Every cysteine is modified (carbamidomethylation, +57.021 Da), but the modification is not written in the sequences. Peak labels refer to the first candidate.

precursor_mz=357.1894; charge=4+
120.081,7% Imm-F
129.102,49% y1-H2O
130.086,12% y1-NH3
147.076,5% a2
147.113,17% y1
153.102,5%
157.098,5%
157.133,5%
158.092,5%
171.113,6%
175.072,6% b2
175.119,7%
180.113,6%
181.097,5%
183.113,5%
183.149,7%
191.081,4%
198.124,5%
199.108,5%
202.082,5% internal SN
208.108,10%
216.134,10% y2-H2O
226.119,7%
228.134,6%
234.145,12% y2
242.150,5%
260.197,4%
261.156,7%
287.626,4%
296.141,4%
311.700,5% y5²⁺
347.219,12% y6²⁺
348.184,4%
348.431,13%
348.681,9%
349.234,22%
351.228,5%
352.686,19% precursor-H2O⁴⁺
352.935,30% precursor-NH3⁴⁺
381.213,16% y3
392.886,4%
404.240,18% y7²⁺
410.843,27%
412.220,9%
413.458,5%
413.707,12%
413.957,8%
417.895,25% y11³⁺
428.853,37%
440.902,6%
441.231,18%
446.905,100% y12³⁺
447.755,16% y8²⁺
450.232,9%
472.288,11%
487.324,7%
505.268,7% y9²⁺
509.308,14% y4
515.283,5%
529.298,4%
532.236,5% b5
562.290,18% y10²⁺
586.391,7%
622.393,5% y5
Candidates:
1) SSKNDSNAIKFSK, probability 99%
Theoretical neutral mass: 1424.7260 Da
Precursor mass error: +1.8 ppm
Cleavages seen: 12 of 12
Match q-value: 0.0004
Measured neutral mass: 1424.728 Da
Order not fixed by the main ion series: none

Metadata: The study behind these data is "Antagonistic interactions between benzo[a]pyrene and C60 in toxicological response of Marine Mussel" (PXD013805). The origin of the sample is Mytilus galloprovincialis. Experimental condition: material: digestive gland. Enzymatic digestion was performed using trypsin. Data were collected on LTQ Orbitrap Velos.